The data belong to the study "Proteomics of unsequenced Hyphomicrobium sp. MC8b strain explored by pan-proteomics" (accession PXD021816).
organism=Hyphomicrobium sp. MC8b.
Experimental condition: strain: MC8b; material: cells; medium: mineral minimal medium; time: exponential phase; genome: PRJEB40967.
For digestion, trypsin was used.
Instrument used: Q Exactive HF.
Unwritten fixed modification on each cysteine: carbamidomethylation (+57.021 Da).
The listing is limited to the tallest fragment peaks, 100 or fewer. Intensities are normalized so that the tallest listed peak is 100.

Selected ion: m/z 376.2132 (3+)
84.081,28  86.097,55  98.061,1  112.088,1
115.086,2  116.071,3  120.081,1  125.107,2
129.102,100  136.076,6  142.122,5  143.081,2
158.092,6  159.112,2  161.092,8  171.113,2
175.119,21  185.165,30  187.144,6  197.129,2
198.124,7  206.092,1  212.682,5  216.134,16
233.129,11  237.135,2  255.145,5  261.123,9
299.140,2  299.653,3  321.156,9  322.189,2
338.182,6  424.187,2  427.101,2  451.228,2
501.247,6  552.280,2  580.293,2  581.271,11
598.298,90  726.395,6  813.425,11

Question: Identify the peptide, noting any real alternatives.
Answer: {"VLTSKPYYR": 0.99}

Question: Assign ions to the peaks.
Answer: 175.119 -> y1 | 338.182 -> y2 | 501.247 -> y3 | 598.298 -> y4 | 299.653 -> y4++ | 726.395 -> y5 | 813.425 -> y6 | 158.092 -> y1-NH3 | 321.156 -> y2-NH3 | 581.271 -> y4-NH3 | 185.165 -> a2 | 198.124 -> int SK-H2O | 216.134 -> int SK | 233.129 -> int PY-CO | 261.123 -> int PY | 424.187 -> int PYY | 552.280 -> int KPYY | 84.081 -> Imm-K-NH3 | 86.097 -> Imm-L/I | 112.088 -> Imm-R-NH3 | 136.076 -> Imm-Y